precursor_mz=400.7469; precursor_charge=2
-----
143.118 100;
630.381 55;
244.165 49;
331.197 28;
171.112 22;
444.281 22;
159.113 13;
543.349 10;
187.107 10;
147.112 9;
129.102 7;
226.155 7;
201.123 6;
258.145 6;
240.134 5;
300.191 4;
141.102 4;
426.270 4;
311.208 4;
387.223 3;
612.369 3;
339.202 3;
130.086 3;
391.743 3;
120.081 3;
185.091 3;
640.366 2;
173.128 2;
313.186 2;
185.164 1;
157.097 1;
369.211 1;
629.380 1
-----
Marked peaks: 147.112 y1 | 244.165 y2 | 331.197 y3 | 444.281 y4 | 543.349 y5 | 630.381 y6 | 171.112 b2 | 258.145 b3 | 129.102 y1-H2O | 130.086 y1-NH3 | 226.155 y2-H2O | 313.186 y3-H2O | 426.270 y4-H2O | 612.369 y6-H2O | 240.134 b3-H2O | 339.202 b4-H2O | 143.118 a2 | 391.743 p-H2O^2 | 157.097 internal-SP-CO | 159.113 internal-SV-CO | 173.128 internal-LS-CO | 185.091 internal-SP | 187.107 internal-SV | 201.123 internal-LS | 300.191 internal-LSV | 387.223 internal-SVIS
Top hit: GLSVISPK
Assignment confidence: near certain
Modified residues: none
Elemental formula: C36H65N9O11
Precursor error: -1.4 ppm
Backbone bonds with an ion: 6 of 7
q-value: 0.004
Peptide ends: one end was not made by the enzyme
Stretches of unproven order: G1-L2

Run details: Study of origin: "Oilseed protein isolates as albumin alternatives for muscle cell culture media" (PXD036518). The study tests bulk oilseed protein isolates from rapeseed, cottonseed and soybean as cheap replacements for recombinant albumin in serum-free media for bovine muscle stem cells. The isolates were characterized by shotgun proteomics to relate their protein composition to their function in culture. Digestion enzyme: trypsin. Which instrument and fragmentation? Orbitrap Exploris 480 and HCD.